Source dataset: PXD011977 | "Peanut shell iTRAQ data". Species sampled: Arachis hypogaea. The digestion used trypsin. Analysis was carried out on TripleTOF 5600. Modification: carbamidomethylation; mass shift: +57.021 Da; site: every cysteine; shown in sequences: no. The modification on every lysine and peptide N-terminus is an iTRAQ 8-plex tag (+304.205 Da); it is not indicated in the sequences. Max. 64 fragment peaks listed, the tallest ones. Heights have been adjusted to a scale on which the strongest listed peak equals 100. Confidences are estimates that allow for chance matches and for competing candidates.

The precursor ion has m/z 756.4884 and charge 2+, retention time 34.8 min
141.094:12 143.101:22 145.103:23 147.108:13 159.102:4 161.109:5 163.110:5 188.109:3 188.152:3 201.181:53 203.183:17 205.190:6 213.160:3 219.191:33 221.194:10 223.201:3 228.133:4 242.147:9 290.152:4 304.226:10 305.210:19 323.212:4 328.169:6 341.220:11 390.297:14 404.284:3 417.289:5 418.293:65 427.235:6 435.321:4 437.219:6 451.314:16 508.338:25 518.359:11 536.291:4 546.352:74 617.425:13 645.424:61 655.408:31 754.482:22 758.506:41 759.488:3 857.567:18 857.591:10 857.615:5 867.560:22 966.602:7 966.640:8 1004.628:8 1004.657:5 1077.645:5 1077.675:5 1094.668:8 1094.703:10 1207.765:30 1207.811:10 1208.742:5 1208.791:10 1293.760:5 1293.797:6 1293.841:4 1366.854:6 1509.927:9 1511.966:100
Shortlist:
1) LQVIVFGK (prob. 99%)
Elemental formula: C58[13C]14H122N16[15N]2O16
Calculated mass: 1510.9697 Da
Precursor mass error: -4.9 ppm
Cleavages seen: 7 of 7
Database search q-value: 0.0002
Measured neutral mass: 1510.962 Da
Identified fragments:
141.094 12 unknown
143.101 22 unknown
145.103 23 unknown
147.108 13 unknown
159.102 4 unknown
161.109 5 unknown
163.110 5 unknown
188.109 3 unknown
188.152 3 unknown
201.181 53 unknown
203.183 17 unknown
205.190 6 unknown
213.160 3 internal VI
219.191 33 unknown
221.194 10 unknown
223.201 3 unknown
228.133 4 internal QV
242.147 9 unknown
290.152 4 unknown
304.226 10 unknown
305.210 19 tag ion
323.212 4 unknown
328.169 6 unknown
341.220 11 internal QVI
390.297 14 a1
404.284 3 unknown
417.289 5 unknown
418.293 65 b1
427.235 6 unknown
435.321 4 unknown
437.219 6 unknown
451.314 16 y1
508.338 25 y2
518.359 11 a2
536.291 4 unknown
546.352 74 b2
617.425 13 a3
645.424 61 b3
655.408 31 y3
754.482 22 y4
758.506 41 b4
759.488 3 unknown
857.567 18 b5
857.591 10 unknown
857.615 5 unknown
867.560 22 y5
966.602 7 unknown
966.640 8 y6
1004.628 8 unknown
1004.657 5 b6
1077.645 5 unknown
1077.675 5 y7-NH3
1094.668 8 unknown
1094.703 10 y7
1207.765 30 unknown
1207.811 10 unknown
1208.742 5 unknown
1208.791 10 unknown
1293.760 5 unknown
1293.797 6 unknown
1293.841 4 unknown
1366.854 6 unknown
1509.927 9 unknown
1511.966 100 precursor